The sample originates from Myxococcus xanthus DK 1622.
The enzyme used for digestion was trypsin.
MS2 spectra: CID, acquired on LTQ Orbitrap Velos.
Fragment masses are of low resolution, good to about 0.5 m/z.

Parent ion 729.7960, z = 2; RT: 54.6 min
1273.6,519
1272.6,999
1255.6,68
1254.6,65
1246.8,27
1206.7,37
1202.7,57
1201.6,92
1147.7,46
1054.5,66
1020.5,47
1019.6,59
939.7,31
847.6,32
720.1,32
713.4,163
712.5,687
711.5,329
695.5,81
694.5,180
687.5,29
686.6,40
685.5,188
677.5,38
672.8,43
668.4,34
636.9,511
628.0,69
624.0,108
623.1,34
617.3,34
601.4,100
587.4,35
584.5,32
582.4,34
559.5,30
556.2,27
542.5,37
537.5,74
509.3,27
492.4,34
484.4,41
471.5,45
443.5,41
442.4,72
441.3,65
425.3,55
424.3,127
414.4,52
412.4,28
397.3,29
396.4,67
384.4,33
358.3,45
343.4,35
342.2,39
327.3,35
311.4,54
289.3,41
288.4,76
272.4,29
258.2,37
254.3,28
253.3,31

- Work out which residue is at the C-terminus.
  Alanine (A)

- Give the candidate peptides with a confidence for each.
  DHGFC[+57.0215]HANDFAPA (very strong)

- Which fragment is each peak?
  253.3 → b2
258.2 → y3
601.4 → b10++
636.9 → b11++
685.5 → b12++
1054.5 → b9
1201.6 → b10
1202.7 → b10 isotope
1206.7 → y11
1254.6 → b11-H2O
1255.6 → b11-NH3
1272.6 → b11
1273.6 → b11 isotope

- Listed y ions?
  y3 and y11.